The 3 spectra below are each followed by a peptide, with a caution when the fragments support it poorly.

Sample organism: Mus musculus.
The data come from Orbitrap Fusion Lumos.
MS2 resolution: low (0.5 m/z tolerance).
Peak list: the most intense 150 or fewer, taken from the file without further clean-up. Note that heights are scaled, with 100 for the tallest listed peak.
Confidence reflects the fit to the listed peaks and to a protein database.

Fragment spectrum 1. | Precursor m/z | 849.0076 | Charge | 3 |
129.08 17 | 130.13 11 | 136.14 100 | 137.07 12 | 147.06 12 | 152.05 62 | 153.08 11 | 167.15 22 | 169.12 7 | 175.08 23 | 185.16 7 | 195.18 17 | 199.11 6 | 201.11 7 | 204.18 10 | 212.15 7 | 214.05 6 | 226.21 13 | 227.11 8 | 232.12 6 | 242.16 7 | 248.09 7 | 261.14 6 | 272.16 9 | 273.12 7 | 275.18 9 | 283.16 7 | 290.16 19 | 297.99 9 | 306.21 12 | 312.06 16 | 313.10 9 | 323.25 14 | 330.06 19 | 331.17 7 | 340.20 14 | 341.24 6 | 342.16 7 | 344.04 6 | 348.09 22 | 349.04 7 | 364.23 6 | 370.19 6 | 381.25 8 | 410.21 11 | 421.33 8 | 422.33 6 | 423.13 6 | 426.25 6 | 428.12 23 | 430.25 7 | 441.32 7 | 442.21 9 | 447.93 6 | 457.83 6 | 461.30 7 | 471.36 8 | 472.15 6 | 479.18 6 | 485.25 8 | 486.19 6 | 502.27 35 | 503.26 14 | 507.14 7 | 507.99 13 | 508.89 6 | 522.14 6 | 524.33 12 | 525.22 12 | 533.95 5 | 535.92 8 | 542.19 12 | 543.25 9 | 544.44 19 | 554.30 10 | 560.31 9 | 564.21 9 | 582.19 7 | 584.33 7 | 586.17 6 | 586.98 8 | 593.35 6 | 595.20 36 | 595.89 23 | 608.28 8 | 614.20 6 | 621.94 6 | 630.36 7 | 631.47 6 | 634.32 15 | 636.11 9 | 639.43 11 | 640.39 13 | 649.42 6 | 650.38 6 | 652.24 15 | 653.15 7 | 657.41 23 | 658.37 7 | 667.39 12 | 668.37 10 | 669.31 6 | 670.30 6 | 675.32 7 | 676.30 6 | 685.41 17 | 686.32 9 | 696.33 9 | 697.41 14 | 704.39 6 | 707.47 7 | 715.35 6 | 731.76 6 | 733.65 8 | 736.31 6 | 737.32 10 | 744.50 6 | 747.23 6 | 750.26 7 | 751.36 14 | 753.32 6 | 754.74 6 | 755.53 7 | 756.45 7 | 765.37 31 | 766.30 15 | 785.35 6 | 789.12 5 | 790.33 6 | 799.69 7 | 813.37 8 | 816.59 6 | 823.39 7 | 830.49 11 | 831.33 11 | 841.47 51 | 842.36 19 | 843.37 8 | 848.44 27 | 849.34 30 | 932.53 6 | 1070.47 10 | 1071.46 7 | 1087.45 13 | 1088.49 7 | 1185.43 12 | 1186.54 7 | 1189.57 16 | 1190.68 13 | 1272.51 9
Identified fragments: nothing assigned
Best match: none found

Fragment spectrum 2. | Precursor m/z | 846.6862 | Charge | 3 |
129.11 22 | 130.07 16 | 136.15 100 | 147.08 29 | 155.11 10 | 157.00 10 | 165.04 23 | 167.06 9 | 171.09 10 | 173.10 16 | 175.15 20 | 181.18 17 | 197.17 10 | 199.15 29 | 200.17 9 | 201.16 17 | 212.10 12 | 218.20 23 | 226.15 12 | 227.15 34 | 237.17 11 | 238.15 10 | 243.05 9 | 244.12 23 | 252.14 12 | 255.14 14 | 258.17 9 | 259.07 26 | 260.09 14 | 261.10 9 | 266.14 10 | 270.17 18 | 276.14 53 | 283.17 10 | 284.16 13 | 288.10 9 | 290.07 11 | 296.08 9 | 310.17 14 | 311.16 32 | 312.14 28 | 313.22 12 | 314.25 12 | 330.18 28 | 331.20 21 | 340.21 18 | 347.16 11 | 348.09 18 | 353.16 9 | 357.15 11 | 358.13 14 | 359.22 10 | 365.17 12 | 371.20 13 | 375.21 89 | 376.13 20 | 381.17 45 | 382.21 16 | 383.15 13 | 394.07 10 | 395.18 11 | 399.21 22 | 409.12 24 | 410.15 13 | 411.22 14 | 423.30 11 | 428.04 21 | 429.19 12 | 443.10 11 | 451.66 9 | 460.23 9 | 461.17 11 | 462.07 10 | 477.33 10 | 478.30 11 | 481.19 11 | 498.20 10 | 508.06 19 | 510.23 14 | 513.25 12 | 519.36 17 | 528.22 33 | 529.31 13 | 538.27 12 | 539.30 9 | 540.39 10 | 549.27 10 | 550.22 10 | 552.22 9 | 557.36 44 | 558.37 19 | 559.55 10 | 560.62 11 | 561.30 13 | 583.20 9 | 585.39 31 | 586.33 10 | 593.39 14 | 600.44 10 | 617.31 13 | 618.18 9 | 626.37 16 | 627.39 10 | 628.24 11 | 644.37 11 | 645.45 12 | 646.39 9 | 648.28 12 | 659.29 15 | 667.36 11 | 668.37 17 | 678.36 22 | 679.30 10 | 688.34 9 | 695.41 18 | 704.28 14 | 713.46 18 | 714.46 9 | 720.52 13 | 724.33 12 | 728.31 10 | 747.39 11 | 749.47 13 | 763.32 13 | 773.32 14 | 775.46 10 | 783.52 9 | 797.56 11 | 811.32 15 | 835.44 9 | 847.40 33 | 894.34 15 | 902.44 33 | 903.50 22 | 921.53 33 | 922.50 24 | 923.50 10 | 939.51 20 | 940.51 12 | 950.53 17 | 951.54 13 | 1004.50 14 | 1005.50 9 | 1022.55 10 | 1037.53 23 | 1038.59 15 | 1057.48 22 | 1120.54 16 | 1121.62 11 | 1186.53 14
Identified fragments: [(147.08, "y1"), (218.20, "y2"), (460.23, "y4"), (557.36, "y5"), (724.33, "y6"), (811.32, "y7"), (1037.53, "y9"), (276.14, "b2"), (375.21, "b3"), (644.37, "b6"), (773.32, "b7"), (902.44, "b8"), (129.11, "y1-H2O"), (201.16, "y2-NH3"), (713.46, "y7-H3PO4"), (939.51, "y9-H3PO4"), (258.17, "b2-H2O"), (259.07, "b2-NH3"), (358.13, "b3-NH3"), (347.16, "a3"), (626.37, "y6-H3PO4 or b6-H2O"), (1120.54, "b10 or y10-H3PO4"), (376.13, "b3 13C"), (558.37, "y5 13C"), (714.46, "y7-H3PO4 13C"), (903.50, "b8 13C"), (1038.59, "y9 13C")]
Best match: M(ox)QVPTAEEMSSLT(ph)PESS(ph)PELAK (prob. 85%) or M(ox)QVPTAEEMS(ph)SLTPESS(ph)PELAK (prob. 5%)
Taxon: Mus musculus

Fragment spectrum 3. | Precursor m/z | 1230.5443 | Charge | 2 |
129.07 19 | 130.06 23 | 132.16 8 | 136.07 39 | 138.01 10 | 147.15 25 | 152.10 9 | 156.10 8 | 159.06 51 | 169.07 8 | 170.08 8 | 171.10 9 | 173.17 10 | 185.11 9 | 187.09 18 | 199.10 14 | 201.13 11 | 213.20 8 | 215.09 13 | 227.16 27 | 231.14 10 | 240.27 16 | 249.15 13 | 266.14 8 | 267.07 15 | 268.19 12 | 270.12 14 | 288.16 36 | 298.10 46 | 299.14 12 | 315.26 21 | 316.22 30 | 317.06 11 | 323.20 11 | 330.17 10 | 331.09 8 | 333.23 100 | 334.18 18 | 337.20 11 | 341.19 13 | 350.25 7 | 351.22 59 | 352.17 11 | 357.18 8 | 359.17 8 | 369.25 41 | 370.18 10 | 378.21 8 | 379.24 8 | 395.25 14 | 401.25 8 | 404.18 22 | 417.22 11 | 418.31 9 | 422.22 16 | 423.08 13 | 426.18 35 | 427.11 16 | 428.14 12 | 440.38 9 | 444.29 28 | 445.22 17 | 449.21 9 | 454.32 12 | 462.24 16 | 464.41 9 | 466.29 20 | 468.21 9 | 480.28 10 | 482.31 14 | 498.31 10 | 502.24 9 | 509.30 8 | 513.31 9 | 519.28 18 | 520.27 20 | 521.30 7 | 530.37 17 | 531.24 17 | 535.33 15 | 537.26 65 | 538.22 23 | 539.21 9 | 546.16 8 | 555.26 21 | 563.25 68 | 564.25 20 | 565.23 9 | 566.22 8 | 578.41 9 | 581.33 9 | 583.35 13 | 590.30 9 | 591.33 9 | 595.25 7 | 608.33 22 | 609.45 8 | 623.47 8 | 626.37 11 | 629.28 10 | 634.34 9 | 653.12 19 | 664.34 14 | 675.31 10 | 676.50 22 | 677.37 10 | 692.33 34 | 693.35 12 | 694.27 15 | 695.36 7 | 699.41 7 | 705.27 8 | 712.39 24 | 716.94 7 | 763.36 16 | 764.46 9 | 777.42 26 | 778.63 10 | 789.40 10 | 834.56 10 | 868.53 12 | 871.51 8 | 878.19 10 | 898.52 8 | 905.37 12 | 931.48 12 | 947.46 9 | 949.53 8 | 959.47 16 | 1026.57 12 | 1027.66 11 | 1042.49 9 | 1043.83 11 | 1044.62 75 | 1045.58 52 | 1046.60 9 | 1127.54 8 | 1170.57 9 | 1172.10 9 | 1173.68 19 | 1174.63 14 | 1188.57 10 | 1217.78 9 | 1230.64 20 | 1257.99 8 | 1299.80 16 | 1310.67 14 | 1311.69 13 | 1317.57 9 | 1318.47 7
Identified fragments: nothing assigned
Best match: unknown